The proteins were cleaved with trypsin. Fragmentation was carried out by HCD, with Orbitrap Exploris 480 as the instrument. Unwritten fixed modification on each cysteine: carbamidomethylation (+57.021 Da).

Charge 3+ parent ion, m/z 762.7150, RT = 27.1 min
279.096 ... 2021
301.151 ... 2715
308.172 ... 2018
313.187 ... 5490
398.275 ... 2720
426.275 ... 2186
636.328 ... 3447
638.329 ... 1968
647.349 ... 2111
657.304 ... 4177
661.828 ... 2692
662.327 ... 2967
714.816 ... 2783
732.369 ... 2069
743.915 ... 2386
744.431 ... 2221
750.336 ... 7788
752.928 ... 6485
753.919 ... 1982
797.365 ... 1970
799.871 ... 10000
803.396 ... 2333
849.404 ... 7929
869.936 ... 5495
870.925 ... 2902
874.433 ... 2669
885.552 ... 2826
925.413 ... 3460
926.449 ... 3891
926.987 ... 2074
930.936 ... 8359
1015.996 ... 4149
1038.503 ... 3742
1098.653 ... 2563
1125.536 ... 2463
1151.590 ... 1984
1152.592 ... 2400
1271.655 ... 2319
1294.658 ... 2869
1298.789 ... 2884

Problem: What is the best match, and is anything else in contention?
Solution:
* AALGLYVVADGMGGHAAGEVASNR (confidence 99%)

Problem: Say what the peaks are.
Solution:
* 313.19 = b4
* 398.28 = a5
* 426.28 = b5
* 657.30 = y14 2+
* 714.82 = y15 2+
* 732.37 = y7
* 750.34 = y16 2+
* 799.87 = y17 2+
* 803.40 = y8
* 849.40 = y18 2+
* 870.93 = b19 2+
* 874.43 = y9
* 930.94 = y19 2+
* 1016.00 = y21 2+
* 1125.54 = y12

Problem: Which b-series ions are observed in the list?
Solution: b4, b5 and b19.

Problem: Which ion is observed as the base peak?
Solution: The identity of the m/z 799.871 peak is y17 2+: the last 17 residues (VADGMGGHAAGEVASNR), charge 2+.